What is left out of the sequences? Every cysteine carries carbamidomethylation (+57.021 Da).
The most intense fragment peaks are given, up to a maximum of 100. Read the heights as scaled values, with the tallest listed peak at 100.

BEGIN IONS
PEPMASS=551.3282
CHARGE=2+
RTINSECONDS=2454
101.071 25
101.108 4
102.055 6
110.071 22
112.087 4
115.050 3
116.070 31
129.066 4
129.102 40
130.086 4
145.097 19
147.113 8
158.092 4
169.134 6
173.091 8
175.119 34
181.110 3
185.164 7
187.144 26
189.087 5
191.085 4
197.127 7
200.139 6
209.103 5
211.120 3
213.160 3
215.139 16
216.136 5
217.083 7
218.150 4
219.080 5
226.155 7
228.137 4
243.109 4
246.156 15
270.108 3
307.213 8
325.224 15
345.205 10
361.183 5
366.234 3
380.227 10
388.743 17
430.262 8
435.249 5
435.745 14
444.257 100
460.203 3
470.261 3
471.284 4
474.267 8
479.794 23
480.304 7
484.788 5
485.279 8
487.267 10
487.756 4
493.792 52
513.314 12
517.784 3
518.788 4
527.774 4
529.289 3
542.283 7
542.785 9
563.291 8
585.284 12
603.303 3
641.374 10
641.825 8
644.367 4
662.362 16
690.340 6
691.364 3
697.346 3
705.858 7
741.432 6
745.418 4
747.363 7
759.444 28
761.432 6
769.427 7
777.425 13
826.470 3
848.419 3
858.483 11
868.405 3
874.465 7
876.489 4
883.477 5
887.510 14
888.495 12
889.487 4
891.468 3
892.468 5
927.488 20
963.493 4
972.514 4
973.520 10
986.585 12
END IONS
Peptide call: KPVPVTHQVP (90%)
Mods: none | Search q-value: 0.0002 | Protein match: Formate dehydrogenase (RL4389, Q1MB09) | Residues: 72-81 | Order not shown by the fragments: K1-P2, P4-H7
Labelled peaks: Q immonium = 101.071 | a1 = 101.108 | H immonium = 110.071 | y1 = 116.070 | y2-18 = 197.127 | y2 = 215.139 | b2 = 226.155 | b3-18 = 307.213 | b3 = 325.224 | b7^2+ = 380.227 | b8-18^2+ = 435.249 | b8-17^2+ = 435.745 | b8^2+ = 444.257 | b9-18^2+ = 484.788 | b9-17^2+ = 485.279 | b9^2+ = 493.792 | y5-18 = 563.291 | y6-18 = 662.362 | b7-18 = 741.432 | b7 = 759.444 | y7 = 777.425 | y8-18 = 858.483 | y8 = 876.489 | b8 = 887.510 | b9 = 986.585
Likely co-fragmented peptide: TLSKDEQTGSEIDAR, charge 3, m/z 550.60; its peaks: y1 = 175.119 | y2 = 246.156 | y3 = 361.183 | b4 = 430.262 | y4 = 474.267 | y6 = 690.340 | y7 = 747.363

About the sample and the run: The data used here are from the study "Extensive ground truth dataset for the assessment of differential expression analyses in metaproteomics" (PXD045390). The protease here was trypsin. Fragment spectra were generated by HCD and measured on Orbitrap Exploris 480.